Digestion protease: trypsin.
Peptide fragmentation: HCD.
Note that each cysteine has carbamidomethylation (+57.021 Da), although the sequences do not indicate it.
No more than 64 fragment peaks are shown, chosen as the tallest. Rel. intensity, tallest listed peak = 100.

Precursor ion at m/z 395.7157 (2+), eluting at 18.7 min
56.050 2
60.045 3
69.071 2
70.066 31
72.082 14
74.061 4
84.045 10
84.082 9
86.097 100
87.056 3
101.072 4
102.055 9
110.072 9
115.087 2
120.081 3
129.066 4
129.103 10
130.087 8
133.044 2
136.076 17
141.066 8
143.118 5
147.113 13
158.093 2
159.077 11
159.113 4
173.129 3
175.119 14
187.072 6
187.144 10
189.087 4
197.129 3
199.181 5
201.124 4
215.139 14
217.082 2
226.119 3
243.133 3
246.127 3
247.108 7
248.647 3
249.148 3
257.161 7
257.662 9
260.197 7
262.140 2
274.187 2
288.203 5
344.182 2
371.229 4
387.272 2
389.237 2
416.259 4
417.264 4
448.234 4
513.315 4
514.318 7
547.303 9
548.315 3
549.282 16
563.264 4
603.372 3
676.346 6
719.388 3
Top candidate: AGITCLR, probability 0.99
Modified residues: only the fixed ones | Monoisotopic mass: 789.4167 Da | Precursor error: +0.2 ppm | Bonds covered: 6 of 6 | Order taken from the database: none
Fragment matches:
| m/z | ion |
|---|---|
| 175.119 | y1 |
| 288.203 | y2 |
| 448.234 | y3 |
| 549.282 | y4 |
| 719.388 | y6 |
| 129.066 | b2 |
| 158.093 | y1-17 |
| 101.072 | a2 |
| 74.061 | T immonium |
| 86.097 | L/I immonium |
| 133.044 | C(cam) immonium |